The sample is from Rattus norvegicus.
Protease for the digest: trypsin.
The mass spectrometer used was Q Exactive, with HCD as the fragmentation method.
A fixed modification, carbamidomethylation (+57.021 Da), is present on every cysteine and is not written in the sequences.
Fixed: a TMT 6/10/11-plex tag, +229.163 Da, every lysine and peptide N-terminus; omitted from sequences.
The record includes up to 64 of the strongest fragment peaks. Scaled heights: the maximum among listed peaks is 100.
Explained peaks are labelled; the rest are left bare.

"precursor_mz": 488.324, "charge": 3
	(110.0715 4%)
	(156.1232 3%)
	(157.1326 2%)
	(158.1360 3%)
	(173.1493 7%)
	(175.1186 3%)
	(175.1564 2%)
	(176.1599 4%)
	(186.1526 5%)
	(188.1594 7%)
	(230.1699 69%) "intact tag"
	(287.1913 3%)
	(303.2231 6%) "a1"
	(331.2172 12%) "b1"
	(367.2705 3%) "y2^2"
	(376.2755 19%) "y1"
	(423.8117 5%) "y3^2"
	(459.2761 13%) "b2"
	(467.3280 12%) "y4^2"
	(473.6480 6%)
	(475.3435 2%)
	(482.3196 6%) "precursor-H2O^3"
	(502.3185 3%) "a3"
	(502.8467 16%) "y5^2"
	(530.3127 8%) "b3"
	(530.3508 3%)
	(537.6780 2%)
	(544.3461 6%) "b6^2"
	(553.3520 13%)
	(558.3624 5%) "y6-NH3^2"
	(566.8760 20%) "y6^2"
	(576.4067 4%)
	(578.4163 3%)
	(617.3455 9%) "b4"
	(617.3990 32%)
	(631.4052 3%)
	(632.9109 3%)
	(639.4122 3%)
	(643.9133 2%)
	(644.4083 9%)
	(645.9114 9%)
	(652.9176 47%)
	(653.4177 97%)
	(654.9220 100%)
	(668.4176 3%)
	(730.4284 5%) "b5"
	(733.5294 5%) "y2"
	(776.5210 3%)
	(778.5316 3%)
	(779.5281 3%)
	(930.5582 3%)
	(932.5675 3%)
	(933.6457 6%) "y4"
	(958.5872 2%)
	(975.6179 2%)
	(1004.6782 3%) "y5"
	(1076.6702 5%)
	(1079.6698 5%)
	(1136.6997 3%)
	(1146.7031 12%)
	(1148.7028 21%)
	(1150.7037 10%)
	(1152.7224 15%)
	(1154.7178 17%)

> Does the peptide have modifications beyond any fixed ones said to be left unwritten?
No reportable modification.

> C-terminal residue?
That is lysine (K).

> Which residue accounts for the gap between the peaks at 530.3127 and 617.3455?
The gap comes to 87.0328. The residue that fits is serine (S), residue mass 87.0320.

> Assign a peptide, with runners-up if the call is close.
{"TQASIKK": "99%"}

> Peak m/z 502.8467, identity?
Ion y5^2 is the peak at m/z 502.8467: the last 5 residues (ASIKK), charge 2+.

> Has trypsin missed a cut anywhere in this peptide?
1, namely after K6.

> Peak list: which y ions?
y1, y2, y3, y4, y5 and y6.